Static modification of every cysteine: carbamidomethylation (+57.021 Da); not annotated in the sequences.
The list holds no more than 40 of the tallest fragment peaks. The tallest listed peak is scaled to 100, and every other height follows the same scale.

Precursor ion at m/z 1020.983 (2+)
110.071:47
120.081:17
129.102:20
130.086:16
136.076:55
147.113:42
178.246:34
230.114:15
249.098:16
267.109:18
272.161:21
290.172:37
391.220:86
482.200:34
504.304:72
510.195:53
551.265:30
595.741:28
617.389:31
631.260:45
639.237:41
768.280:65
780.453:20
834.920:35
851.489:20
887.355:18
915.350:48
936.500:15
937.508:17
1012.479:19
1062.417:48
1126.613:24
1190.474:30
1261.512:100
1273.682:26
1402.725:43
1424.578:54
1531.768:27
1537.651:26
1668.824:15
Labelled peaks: b10 1261.51, y3 391.22, y4 504.30, b6 768.28, imm Y 136.08, b11 1424.58, b4 510.20, b7 915.35, b8 1062.42, imm H 110.07, b10++ 631.26, y11 1402.73, y1 147.11, b5 639.24, y2 290.17, y13++ 834.92, a4 482.20, y5 617.39, b9 1190.47, b9++ 595.74, y12 1531.77, b12 1537.65, y10 1273.68, y9 1126.61, y2-H2O 272.16, y7 851.49, y6 780.45, y1-H2O 129.10, internal-HE 267.11, a7 887.36, imm F 120.08, internal-HE-H2O 249.10, y1-NH3 130.09, y13 1668.82
Proposed sequence: DEQHEEFFQAYIITE(me)K [90%]
Mods: methylation on E15; Calculated monoisotopic mass: 2039.9476 Da; Bond coverage: 13 of 15; Stretches of unproven order: D1-Q3

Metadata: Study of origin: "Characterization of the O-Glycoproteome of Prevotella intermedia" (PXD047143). Sample origin: Prevotella intermedia ATCC 25611 = DSM 20706. Proteins were subjected to digestion with trypsin. Acquisition instrument: Orbitrap Fusion Lumos.